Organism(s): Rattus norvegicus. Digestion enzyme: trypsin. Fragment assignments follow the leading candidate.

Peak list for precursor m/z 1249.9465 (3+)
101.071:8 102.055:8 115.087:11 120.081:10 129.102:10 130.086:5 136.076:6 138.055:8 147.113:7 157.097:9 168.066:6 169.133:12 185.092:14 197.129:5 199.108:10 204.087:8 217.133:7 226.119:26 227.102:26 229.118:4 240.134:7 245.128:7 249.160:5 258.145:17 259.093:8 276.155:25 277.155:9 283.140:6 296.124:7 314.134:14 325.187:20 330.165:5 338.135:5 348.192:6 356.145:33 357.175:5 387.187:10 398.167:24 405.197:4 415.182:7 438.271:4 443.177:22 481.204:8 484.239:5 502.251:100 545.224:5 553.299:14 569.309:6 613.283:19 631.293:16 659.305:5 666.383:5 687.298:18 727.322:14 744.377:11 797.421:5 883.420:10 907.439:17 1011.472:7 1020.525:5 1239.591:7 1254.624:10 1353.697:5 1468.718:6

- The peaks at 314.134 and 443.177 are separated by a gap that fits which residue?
  The gap equals 129.043 and corresponds to glutamate (E), which has a residue mass of 129.043.

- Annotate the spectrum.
  101.071 immonium Q, 102.055 immonium E, 120.081 immonium F, 129.102 y1-H2O, 130.086 y1-NH3, 136.076 immonium Y, 147.113 y1, 157.097 a2, 169.133 internal PV-CO, 185.092 b2, 197.129 internal PV, 199.108 internal PE-CO, 217.133 internal PF-CO, 226.119 internal PQ, 227.102 internal PE, 229.118 internal LD, 245.128 internal PF, 249.160 internal LY-CO, 258.145 y2-H2O, 259.093 internal EE, 276.155 y2, 277.155 internal LY, 283.140 internal PQG, 296.124 b3-H2O, 314.134 b3, 325.187 internal PVQ, 330.165 internal DLT, 338.135 internal PEE-H2O, 348.192 internal SFL, 356.145 internal PEE, 357.175 internal QLD, 387.187 y3-H2O, 398.167 internal PQGD, 405.197 y3, 415.182 a4, 438.271 internal PVQL, 443.177 b4, 484.239 y4-H2O, 502.251 y4, 553.299 internal PVQLD, 569.309 internal PFPVQ, 613.283 y5-H2O, 631.293 y5, 659.305 a6, 666.383 internal PVQLDL, 687.298 b6, 744.377 y6, 883.420 b8, 907.439 y7, 1011.472 b9, 1020.525 y8, 1239.591 b11, 1254.624 y10, 1353.697 y11, 1468.718 y12

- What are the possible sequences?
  {"SPEEPFPVQLDLTTNPQGDTLDVSFLYLEPEEK": 0.99}

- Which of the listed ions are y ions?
  y1, y2, y3, y4, y5, y6, y7, y8, y10, y11 and y12.